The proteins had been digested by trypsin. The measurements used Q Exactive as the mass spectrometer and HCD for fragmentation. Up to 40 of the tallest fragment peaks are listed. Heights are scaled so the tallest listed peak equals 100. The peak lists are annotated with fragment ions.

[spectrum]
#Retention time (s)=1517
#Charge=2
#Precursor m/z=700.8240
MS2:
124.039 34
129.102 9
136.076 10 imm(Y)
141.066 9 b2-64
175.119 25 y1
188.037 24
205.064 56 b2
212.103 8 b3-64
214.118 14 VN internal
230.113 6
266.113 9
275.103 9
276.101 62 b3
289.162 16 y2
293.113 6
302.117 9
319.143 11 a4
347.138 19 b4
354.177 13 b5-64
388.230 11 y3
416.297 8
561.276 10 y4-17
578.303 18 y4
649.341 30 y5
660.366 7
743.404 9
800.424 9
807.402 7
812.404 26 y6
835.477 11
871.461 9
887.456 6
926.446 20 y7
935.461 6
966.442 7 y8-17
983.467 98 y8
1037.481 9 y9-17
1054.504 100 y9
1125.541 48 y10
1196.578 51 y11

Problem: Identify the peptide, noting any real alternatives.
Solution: GM[+15.9949]AAAGNYAW[+3.9949]VNR
Reliability: 90%
Competing matches: nothing close